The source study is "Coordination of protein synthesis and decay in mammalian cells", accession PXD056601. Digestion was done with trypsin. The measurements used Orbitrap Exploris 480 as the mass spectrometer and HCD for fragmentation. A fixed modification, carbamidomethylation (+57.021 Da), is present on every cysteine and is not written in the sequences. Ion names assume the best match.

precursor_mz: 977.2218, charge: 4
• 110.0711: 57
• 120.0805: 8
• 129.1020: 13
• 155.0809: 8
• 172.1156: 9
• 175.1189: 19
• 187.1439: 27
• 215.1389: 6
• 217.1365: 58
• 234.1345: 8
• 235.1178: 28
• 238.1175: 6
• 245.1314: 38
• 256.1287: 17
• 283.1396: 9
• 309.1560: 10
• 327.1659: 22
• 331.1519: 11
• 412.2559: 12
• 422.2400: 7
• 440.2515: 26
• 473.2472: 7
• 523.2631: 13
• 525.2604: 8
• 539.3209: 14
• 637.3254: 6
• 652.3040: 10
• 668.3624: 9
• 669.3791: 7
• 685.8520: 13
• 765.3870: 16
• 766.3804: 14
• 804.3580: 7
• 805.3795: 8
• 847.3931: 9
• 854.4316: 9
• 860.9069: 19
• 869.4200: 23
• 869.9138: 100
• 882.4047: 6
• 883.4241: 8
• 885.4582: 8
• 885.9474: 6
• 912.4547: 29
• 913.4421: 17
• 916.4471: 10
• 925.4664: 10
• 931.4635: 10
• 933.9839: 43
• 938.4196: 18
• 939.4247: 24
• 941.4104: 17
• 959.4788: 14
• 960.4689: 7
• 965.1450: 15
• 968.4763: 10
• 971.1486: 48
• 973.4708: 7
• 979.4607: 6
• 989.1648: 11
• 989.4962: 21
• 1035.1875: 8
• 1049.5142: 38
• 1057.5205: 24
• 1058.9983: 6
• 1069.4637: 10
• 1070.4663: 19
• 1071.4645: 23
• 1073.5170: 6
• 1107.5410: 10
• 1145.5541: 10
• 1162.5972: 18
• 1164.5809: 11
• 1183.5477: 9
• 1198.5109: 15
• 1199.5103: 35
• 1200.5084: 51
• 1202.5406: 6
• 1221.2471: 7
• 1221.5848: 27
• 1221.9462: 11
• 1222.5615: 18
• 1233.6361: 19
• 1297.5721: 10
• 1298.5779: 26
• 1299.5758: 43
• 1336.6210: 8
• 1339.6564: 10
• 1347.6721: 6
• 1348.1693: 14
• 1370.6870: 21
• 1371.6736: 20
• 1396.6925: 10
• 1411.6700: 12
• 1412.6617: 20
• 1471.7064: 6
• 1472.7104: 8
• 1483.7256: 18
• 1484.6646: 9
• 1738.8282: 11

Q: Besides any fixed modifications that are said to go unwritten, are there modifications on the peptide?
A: None.

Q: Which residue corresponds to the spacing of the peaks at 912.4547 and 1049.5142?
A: They sit 137.0595 apart, and that matches histidine (H) (residue mass 137.0589).

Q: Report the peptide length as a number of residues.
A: 36 amino acid residues.

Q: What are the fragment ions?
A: 217.14 [a2] | 110.07 [immonium H] | 933.98 [y18^2+] | 1049.51 [y9] | 245.13 [b2] | 912.45 [y8] | 1221.58 [y23^2+] | 1057.52 [y20^2+] | 989.50 [y28^3+ isotope] | 1370.69 [y12] | 1233.64 [y11] | 175.12 [y1] | 1162.60 [y10] | 941.41 [b8] | 765.39 [y7] | 523.26 [y5] | 685.85 [y12^2+] | 989.16 [y28^3+] | 925.47 [y18-NH3^2+] | 652.30 [y6] | 283.14 [int. PGQ] | 847.39 [b15^2+] | 1183.55 [y33^3+] | 120.08 [immonium F] | 525.26 [y9^2+] | 1336.62 [b12] | 885.46 [y17^2+] | 1221.25 [y34^3+] | 473.25 [b4]

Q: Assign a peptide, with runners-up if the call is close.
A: MLLDSEDHPGQLKDNVCSPGGATIHALHFLESGGFR
Probability correct: 99%

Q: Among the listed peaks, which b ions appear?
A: b2, b4, b8, b12 and b15.

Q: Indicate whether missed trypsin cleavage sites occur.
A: Uncut after K13; total 1.